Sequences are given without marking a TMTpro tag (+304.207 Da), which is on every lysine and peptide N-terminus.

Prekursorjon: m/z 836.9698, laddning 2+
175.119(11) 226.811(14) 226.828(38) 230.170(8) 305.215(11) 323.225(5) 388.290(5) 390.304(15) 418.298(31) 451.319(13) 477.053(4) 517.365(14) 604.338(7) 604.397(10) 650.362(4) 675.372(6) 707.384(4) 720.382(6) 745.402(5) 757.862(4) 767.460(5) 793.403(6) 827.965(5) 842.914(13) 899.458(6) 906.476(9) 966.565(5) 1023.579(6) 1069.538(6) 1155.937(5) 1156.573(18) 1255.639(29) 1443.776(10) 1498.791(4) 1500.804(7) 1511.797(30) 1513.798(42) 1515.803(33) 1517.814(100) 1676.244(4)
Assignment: IVSYAQGFSQLR
ID confidence: almost certain
Competing matches: -
Modifications: only the fixed ones | Theoretical neutral mass: 1671.9269 Da | Intensity explained: 33% | Bonds covered: 7 of 11 | Residues whose order the peaks leave open: A5-Q6, F8-L11
Marked peaks: {"418.30": "b(1)", "1255.64": "y(11)", "1156.57": "y(10)", "390.30": "a(1)", "517.37": "b(2)", "175.12": "y(1)", "305.22": "whole tag", "604.40": "b(3)", "906.48": "y(8)", "1069.54": "y(9)", "1023.58": "b(7)", "827.97": "precursor-H2O++", "767.46": "b(4)", "966.57": "b(6)", "707.38": "y(6)", "650.36": "y(5)"}

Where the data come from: Proteins were proteolysed with trypsin. Mass spectrometer: Orbitrap Fusion Lumos.